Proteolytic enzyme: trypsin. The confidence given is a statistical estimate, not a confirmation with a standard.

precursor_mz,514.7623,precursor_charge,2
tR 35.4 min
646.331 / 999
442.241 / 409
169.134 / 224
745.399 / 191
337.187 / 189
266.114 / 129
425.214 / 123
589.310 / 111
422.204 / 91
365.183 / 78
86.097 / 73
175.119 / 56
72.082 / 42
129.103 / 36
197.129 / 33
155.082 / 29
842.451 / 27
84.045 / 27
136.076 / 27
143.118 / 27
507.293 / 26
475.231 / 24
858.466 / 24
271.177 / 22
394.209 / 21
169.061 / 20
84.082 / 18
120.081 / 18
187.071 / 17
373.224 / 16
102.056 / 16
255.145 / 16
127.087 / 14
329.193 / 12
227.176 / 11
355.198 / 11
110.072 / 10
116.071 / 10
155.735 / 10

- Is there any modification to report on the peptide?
  Yes, the peptide is modified: oxidation on P7.

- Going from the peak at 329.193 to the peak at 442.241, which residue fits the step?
  The gap comes to 113.048. The residue that fits is proline (P) with oxidation, residue mass 113.048.

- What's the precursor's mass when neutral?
  1027.510 Da, which is the difference m/z − 1.00728 multiplied by 2.

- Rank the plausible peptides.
    EGPVGFP[+15.9949]GPR (0.90)

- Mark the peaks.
  imm(V) 72.082
imm(E-H2O) 84.045
a1 102.056
imm(F) 120.081
internal-GP-CO 127.087
internal-GP 155.082
b2-H2O 169.061
internal-PV-CO 169.134
y1 175.119
b2 187.071
internal-PV 197.129
y2-NH3 255.145
b3-H2O 266.114
y3 329.193
b4-H2O 365.183
b5-H2O 422.204
y4-NH3 425.214
y4 442.241
y5 589.310
y6 646.331
y7 745.399
y8 842.451

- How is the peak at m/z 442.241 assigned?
  m/z 442.241 represents y4, namely the last 4 residues (PGPR), charge 1+.

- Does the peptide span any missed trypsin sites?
  None present.

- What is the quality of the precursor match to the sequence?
  Calculated m/z: 514.7616; error: +1.3 ppm.

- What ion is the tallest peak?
  That peak, m/z 646.331, is y6: the last 6 residues (GFPGPR), charge 1+.